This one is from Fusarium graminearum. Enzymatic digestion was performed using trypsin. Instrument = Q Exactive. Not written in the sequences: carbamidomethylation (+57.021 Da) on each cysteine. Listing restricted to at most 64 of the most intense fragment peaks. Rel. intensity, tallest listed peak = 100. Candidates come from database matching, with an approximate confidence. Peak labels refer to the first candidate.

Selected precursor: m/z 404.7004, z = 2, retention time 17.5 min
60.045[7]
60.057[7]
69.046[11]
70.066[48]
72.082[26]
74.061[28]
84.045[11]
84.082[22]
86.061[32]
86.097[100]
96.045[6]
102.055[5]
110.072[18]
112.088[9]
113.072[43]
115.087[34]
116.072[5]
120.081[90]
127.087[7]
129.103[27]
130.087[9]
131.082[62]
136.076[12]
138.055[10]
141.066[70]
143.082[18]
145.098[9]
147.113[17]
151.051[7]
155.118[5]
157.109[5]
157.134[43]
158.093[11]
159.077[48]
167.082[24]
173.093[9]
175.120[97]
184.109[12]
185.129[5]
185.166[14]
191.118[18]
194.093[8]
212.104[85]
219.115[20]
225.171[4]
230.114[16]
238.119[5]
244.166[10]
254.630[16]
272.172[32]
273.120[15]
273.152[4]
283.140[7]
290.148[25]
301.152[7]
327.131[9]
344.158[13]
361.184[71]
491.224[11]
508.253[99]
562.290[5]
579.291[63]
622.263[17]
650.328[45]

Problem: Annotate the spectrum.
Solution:
175.12  y1 +R
290.15  y2 +D
361.18  y3 +A
508.25  y4 +F
254.63  y4++
579.29  y5 +A
650.33  y6 +A
159.08  b2 +GT
230.11  b3 +A
301.15  b4 +A
157.11  y1-H2O
158.09  y1-NH3
273.12  y2-NH3
344.16  y3-NH3
491.22  y4-NH3
141.07  b2-H2O
212.10  b3-H2O
283.14  b4-H2O
131.08  a2
115.09  internal AA-CO
143.08  internal AA
145.10  internal TA-CO
173.09  internal TA
191.12  internal AF-CO
219.12  internal AF
74.06  immonium T
112.09  immonium R-NH3
120.08  immonium F

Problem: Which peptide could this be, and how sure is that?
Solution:
1) GTAAFADR [99%]

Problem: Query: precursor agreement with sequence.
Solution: The deviation from the calculated m/z of 404.7010 is -1.6 ppm.